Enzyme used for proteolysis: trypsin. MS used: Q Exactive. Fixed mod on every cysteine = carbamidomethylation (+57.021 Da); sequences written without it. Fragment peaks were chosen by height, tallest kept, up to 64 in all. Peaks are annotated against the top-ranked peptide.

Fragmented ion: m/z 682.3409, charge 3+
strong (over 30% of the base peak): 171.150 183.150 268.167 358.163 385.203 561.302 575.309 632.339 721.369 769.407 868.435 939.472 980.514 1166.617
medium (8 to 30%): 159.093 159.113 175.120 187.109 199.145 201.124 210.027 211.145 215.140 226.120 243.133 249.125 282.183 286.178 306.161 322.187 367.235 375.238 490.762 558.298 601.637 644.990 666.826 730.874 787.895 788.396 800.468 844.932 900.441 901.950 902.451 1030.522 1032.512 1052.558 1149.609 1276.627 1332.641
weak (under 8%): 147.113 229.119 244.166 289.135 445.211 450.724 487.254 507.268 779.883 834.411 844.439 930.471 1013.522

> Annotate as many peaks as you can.
  175.12 y1 +R
  375.24 y3 +SI
  561.30 y5 +GE
  632.34 y6 +A
  385.20 y7++ +H
  900.44 y8 +M
  450.72 y8++
  1013.52 y9 +L
  507.27 y9++
  1332.64 y12 +GFD
  666.83 y12++
  730.87 y13++ +K
  787.90 y14++ +N
  844.44 y15++ +I
  901.95 y16++ +D
  601.64 y16+++
  243.13 b2 +LE
  358.16 b3 +D
  1032.51 b9
  1276.63 b11 +LM
  487.25 y4-NH3
  215.14 a2
  788.40 y14++ isotope
  902.45 y16++ isotope

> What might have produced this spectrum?
  LEDINKGFDLMHAGESIR | 99%